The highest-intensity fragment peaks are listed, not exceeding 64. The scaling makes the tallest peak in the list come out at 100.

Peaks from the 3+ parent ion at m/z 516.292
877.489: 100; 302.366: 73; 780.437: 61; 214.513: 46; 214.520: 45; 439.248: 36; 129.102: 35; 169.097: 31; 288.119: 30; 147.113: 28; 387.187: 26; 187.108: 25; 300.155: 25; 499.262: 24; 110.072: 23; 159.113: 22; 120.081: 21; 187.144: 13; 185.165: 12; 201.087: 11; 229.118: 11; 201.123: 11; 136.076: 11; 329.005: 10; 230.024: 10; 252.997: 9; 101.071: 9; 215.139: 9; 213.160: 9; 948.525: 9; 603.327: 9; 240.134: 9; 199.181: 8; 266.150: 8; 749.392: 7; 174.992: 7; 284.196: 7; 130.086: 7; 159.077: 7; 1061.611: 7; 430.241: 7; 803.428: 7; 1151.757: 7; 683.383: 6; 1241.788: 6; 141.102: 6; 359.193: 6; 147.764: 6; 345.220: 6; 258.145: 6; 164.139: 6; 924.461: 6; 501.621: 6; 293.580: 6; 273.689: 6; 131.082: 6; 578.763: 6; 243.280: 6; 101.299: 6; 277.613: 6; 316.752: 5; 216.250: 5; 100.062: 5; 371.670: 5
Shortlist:
1) VSAEVLAPPAISHQK, probability 65%
2) VSAEVLAPPALSHQK, probability 35%
Leucine and isoleucine cannot be told apart here.
Measured neutral mass: 1545.854 Da
Annotation for the first candidate: {"147.11": "y1", "499.26": "y4", "683.38": "y6", "780.44": "y7", "877.49": "y8", "439.25": "y8^2+", "948.53": "y9", "1061.61": "y10", "187.11": "b2", "258.15": "b3", "387.19": "b4", "129.10": "y1-H2O", "130.09": "y1-NH3", "430.24": "y8-H2O^2+", "169.10": "b2-H2O", "240.13": "b3-H2O", "159.11": "a2", "359.19": "a4", "131.08": "int. SA-CO", "159.08": "int. SA", "185.17": "int. VL-CO", "201.09": "int. AE", "201.12": "int. IS", "213.16": "int. VL", "229.12": "int. EV", "266.15": "int. APP", "284.20": "int. VLA", "288.12": "int. SAE", "300.16": "int. AEV", "603.33": "int. PPAISH", "101.07": "imm. Q", "110.07": "imm. H"}

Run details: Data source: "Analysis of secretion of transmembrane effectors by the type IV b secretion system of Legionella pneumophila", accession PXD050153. This sample is of Legionella pneumophila origin. Sucrose gradient membrane fractionation into 12 fractions, optional 8 M urea extraction, SDS-PAGE, in-gel trypsin/chymotrypsin digestion; Easy-nLC 1200 reversed phase 57 or 87 min gradient, Q Exactive HF data-dependent HCD. Digest: trypsin. Spectra were acquired by HCD fragmentation.